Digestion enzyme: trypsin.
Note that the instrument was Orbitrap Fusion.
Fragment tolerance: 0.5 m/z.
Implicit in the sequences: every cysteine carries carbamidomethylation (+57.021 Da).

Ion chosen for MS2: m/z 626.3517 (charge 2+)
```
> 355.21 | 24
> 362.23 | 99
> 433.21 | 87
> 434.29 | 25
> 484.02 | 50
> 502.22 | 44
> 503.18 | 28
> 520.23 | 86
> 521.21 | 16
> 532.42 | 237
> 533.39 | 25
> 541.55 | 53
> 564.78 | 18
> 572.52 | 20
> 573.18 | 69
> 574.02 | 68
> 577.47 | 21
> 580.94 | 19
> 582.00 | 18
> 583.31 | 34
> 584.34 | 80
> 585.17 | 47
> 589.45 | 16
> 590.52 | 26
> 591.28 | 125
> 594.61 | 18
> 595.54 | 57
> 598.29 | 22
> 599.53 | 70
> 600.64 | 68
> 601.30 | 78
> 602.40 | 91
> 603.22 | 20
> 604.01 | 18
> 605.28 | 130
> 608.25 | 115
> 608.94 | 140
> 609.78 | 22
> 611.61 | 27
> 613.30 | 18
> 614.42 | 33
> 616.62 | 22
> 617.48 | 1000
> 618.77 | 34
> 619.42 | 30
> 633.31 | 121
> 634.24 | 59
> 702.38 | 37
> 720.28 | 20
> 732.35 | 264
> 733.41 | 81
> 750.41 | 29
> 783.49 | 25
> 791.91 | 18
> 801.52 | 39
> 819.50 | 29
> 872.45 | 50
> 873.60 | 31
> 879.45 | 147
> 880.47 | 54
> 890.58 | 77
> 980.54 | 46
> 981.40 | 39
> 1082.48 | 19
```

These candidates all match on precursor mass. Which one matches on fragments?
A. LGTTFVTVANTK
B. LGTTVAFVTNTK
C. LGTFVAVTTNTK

Answer A: LGTTFVTVANTK.

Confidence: confident, 99%
Marked peaks:
355.21,b4-H2O
362.23,y3
433.21,y4
434.29,y4 M+1
502.22,b5-H2O
520.23,b5
521.21,b5 M+1
532.42,y5 or y10-H2O 2+
591.28,a6
601.30,b6-H2O
617.48,parent-H2O 2+
619.42,b6
633.31,y6
634.24,y6 M+1
702.38,b7-H2O
732.35,y7
733.41,y7 M+1
819.50,b8
872.45,b9-H2O
873.60,b9-H2O M+1
879.45,y8
880.47,y8 M+1
890.58,b9
980.54,y9